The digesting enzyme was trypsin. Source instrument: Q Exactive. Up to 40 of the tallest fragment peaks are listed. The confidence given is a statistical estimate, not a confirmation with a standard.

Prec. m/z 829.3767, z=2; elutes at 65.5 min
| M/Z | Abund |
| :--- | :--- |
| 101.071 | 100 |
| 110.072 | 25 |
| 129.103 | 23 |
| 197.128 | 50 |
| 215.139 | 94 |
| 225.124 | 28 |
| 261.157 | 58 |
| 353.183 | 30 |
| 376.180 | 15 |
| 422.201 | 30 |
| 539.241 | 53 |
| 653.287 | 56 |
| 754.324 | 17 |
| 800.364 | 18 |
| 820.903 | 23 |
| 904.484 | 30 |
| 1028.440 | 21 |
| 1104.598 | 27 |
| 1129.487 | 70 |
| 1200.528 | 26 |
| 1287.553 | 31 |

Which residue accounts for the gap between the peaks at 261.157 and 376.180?
Delta = 115.023; match: aspartate (D) (residue mass 115.027).

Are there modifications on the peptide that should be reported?
Nope.

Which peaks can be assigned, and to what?
261.157 y2 +NK, 376.180 y3 +D, 539.241 y4 +Y, 653.287 y5 +N, 800.364 y6 +F, 1028.440 y8 +NN, 1129.487 y9 +T, 1200.528 y10 +A, 1287.553 y11 +S, 129.103 y1-H2O, 225.124 b2-H2O, 353.183 b3-H2O, 215.139 a2, 101.071 imm. Q

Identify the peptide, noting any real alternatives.
ELQSATNNFNYDNK
Confidence in the match: 0.99